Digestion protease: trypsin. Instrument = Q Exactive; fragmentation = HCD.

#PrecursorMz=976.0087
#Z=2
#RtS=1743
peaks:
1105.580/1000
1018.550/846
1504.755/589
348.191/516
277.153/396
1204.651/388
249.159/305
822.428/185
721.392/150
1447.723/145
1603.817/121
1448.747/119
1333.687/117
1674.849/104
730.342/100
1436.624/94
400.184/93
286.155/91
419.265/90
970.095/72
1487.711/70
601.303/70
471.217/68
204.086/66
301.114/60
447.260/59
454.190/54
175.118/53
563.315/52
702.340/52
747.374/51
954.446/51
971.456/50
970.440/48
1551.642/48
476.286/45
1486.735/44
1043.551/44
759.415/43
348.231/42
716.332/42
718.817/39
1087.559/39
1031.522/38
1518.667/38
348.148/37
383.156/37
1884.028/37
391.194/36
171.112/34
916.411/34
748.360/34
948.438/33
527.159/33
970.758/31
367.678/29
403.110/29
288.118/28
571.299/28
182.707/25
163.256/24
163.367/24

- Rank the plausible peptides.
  {"YIAVGNEVSPVTGTSSLTR": "almost certain, 99%"}

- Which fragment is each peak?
  - int AV, 171.11
- y1+, 175.12
- a2+, 249.16
- b2+, 277.15
- int GNE, 301.11
- b3+, 348.19
- int VGNE, 400.18
- a4+, 419.27
- b4+, 447.26
- y4+, 476.29
- y5+, 563.32
- b6-NH3+, 601.30
- y7+, 721.39
- b7-NH3+, 730.34
- b7+, 747.37
- y8+, 822.43
- y10+, 1018.55
- y11-H2O+, 1087.56
- y11+, 1105.58
- y12+, 1204.65
- y13+, 1333.69
- y14+, 1447.72
- y15-H2O+, 1486.74
- y15-NH3+, 1487.71
- y15+, 1504.76
- y16+, 1603.82
- y17+, 1674.85

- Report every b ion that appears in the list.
  b2, b3, b4 and b7.

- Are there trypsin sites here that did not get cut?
  No missed sites.

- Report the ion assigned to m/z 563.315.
  Assignment for m/z 563.315: y5+, i.e. the last 5 residues (SSLTR), charge 1+.